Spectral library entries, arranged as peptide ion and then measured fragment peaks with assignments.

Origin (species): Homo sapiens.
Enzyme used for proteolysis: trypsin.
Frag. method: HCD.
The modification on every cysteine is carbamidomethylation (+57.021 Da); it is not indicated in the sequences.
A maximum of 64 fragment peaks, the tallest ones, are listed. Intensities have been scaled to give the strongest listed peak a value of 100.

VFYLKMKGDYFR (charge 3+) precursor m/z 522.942
BEGIN PEAKS
> 102.055=3%
> 103.055=3%
> 110.072=7%
> 120.081=100% [immonium F]
> 129.102=79%
> 130.065=2%
> 130.086=7%
> 136.076=40% [immonium Y]
> 143.118=2%
> 147.113=8%
> 159.091=2%
> 170.060=3%
> 171.114=2%
> 173.129=5%
> 175.119=18% [y1]
> 191.118=2%
> 199.181=15%
> 201.124=11%
> 215.120=2%
> 219.149=36% [a2]
> 227.175=3%
> 228.135=2%
> 242.186=8% [int(LK)]
> 247.144=10% [b2]
> 249.160=14%
> 267.150=3%
> 283.144=16% [int(FY-CO)]
> 299.061=6%
> 301.061=12%
> 302.060=3%
> 311.139=12% [int(FY)]
> 322.188=2% [y2]
> 341.220=3%
> 388.238=2% [int(KMK)]
> 419.996=3%
> 428.252=2%
> 458.725=2% [y7²⁺]
> 485.251=18% [y3]
> 492.261=2%
> 508.289=2%
> 536.287=5% [int(YLKM)]
> 579.315=13% [y9²⁺]
> 604.311=2%
> 605.341=2%
> 638.388=3%
> 640.413=3%
> 652.326=2% [y10-NH3²⁺]
> 657.300=21% [y5]
> 660.841=14% [y10²⁺]
> 661.342=16% [y10²⁺ iso1]
> 670.322=3%
> 704.406=2%
> 734.379=18% [y11²⁺]
> 752.368=2%
> 755.440=15%
> 758.326=3%
> 785.393=28% [y6]
> 819.439=11%
> 825.423=3%
> 826.421=3%
> 868.514=3%
> 916.434=36% [y7]
> 918.427=3%
> 1044.527=17% [y8]
END PEAKS
Est. probability: 0.99

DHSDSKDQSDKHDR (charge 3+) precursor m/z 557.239
BEGIN PEAKS
> 101.071=2% [immonium Q]
> 110.071=18% [immonium H]
> 129.102=21%
> 135.850=2%
> 136.087=4%
> 150.274=2%
> 153.800=2%
> 175.119=47% [y1]
> 180.079=2%
> 207.087=3%
> 208.071=5%
> 209.166=2%
> 216.134=3% [int(SK)]
> 225.097=22% [a2]
> 235.083=10% [b2-H2O]
> 236.066=19%
> 244.092=3% [int(DQ)]
> 253.093=100% [b2]
> 253.120=4%
> 290.147=5% [y2]
> 322.115=5% [b3-H2O]
> 340.126=4% [b3]
> 379.188=4% [y6²⁺]
> 384.936=3%
> 400.231=15%
> 427.203=24% [y3]
> 434.209=5% [y7-H2O²⁺]
> 434.698=12% [y7-NH3²⁺]
> 443.211=5% [y7²⁺]
> 512.898=3%
> 518.899=3% [y13³⁺]
> 533.216=4%
> 538.326=4%
> 539.311=10%
> 545.563=3%
> 551.240=11% [prec-H2O³⁺]
> 551.911=4%
> 555.300=21% [y4]
> 564.769=3% [y9²⁺]
> 568.324=3%
> 608.288=16% [y10²⁺]
> 665.800=5% [y11²⁺]
> 670.323=6% [y5]
> 700.315=4% [y12-H2O²⁺]
> 700.814=10% [y12-NH3²⁺]
> 709.320=42% [y12²⁺]
> 748.301=4% [b13²⁺]
> 757.361=18% [y6]
> 868.392=4% [y7-NH3]
> 885.415=14% [y7]
> 952.256=3%
> 1000.437=12% [y8]
> 1269.038=3%
> 1439.057=4%
> 1687.571=4%
END PEAKS
Est. probability: 0.90